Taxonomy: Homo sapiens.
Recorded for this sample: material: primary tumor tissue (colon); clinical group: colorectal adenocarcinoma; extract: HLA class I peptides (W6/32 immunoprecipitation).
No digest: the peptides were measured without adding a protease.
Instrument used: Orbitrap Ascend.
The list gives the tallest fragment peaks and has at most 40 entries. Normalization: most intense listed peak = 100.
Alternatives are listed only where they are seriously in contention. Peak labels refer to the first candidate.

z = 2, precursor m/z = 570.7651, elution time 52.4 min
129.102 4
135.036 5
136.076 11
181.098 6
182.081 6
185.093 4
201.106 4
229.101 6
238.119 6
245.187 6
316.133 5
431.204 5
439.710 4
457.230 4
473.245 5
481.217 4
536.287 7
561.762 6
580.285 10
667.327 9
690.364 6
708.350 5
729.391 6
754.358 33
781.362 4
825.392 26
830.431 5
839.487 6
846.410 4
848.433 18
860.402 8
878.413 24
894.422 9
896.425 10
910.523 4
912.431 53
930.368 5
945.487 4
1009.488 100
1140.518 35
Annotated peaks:
185.093,int PS
201.106,a2
229.101,b2
316.133,b3
536.287,y4
561.762,parent-H2O++
667.327,y5
690.364,y6-CH4SO
754.358,y6
825.392,y7
848.433,y8-CH4SO
894.422,y8-H2O
912.431,y8
945.487,y9-CH4SO
1009.488,y9
1140.518,parent
Top candidate: MPSASMTRLM[+15.9949]
Certainty: probable, 90%
Other possibilities: MPSASM[+15.9949]TRLM [outside chance, 5%]
Elemental formula: C45H81N13O15S3 | Monoisotopic mass: 1139.5137 Da | Backbone bonds with an ion: 6 of 9 | Species: Homo sapiens | Order not shown by the fragments: T7-M10